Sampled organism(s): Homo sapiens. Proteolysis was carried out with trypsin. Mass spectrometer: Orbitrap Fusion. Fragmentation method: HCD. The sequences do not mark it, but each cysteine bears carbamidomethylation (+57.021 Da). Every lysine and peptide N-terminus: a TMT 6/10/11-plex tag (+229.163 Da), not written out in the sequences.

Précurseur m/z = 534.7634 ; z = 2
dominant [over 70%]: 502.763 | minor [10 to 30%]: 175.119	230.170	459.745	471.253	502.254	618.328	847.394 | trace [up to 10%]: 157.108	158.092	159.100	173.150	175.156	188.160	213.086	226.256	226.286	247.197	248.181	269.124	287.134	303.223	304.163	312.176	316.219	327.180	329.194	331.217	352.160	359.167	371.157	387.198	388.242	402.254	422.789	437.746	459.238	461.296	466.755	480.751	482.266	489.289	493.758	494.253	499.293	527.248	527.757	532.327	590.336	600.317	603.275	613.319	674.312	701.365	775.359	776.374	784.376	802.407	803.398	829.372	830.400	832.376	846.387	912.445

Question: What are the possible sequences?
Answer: TASEM[Oxidation]ER, confident

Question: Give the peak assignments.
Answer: 157.11 y1-H2O | 158.09 y1-NH3 | 175.12 y1 | 230.17 cleaved tag | 287.13 y2-NH3 | 303.22 a1 | 304.16 y2 | 331.22 b1 | 387.20 y3-CH4SO | 402.25 b2 | 461.30 a3 | 489.29 b3 | 502.76 parent-CH4SO 2+ | 590.34 a4 | 600.32 b4-H2O | 603.28 y5-CH4SO | 618.33 b4 | 674.31 y6-CH4SO | 701.37 b5-CH4SO

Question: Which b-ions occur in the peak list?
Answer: b1, b2, b3 and b4.